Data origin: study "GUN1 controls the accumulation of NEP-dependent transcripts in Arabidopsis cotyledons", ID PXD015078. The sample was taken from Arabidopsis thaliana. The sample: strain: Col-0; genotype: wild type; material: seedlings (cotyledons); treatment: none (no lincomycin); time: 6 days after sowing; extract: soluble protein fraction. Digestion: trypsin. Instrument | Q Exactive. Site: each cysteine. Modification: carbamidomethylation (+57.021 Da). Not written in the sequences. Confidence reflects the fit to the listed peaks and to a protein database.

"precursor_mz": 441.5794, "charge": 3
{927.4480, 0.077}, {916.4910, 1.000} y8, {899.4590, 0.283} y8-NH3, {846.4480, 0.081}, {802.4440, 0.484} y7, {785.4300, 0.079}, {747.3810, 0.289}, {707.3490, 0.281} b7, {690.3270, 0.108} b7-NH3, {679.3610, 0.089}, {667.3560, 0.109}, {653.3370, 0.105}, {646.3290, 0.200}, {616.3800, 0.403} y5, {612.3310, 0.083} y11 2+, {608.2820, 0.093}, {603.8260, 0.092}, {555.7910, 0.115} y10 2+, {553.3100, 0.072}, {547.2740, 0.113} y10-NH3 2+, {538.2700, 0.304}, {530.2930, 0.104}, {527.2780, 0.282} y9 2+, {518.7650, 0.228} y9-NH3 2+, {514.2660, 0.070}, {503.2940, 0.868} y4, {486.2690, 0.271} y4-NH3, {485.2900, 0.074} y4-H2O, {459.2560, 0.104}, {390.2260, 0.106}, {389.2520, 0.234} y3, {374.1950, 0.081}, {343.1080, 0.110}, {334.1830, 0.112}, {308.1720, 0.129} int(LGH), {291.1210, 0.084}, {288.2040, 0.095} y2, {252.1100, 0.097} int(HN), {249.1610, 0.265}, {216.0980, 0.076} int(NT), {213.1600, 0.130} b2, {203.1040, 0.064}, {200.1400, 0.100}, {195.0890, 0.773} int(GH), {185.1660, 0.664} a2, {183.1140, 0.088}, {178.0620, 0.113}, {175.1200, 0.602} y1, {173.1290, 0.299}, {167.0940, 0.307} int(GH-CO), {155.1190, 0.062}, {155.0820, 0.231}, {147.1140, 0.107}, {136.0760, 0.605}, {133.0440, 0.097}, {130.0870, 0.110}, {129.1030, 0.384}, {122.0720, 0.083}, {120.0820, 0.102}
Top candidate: VLGHNGEINTLR (very strong)
PTMs: none
Precursor error: +4.6 ppm
Explained intensity: 60%
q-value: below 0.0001
Order not fixed by the main ion series: G6-E7